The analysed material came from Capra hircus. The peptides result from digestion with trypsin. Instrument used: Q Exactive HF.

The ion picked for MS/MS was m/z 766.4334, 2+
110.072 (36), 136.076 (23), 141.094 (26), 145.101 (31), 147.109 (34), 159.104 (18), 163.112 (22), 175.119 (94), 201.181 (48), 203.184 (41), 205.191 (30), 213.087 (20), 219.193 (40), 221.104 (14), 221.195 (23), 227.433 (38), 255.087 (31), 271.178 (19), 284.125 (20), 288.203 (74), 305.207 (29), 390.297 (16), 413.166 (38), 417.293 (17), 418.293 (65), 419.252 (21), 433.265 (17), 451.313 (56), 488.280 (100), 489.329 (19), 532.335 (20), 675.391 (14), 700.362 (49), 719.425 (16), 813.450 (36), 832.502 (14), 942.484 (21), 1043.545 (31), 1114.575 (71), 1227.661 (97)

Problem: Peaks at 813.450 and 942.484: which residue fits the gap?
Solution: Taking the difference yields 129.034, in agreement with glutamate (E), residue mass 129.043.

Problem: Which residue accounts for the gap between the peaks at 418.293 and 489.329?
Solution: They sit 71.036 apart, and that matches alanine (A) (residue mass 71.037).

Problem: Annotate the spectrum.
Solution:
175.12,y1
213.09,int PD
271.18,y2-NH3
284.13,int PDA
288.20,y2
390.30,a1
413.17,int PDAE
418.29,b1
488.28,y4
489.33,b2
700.36,y6
719.43,b4
813.45,y7
832.50,b5
942.48,y8
1043.55,y9
1114.58,y10

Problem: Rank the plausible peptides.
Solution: (+304.21)-LATELPDAELR [high]